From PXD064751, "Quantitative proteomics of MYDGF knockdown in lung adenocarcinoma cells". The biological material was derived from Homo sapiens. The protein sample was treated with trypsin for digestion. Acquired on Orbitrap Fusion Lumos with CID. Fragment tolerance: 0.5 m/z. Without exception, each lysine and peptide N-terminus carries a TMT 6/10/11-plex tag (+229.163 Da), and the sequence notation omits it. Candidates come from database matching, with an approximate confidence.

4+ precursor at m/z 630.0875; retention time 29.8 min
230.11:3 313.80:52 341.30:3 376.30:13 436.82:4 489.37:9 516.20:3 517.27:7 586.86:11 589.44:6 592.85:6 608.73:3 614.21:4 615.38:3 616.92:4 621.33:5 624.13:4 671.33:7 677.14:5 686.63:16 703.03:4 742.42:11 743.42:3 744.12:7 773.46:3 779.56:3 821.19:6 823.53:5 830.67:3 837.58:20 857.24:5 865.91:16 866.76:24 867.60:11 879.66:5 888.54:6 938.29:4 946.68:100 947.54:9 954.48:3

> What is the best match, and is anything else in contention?
VDINAPDVDVHGPDW(diox)HLK
Assignment confidence: highly likely, 90%

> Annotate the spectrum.
y3++ 313.80, y1 376.30, y2 489.37, y13-H2O+++ 586.86, b4 671.33, b11++ 703.03, b5 742.42, b5 M+1 743.42, b14++ 837.58, y13++ 888.54, b15++ 946.68, b7 954.48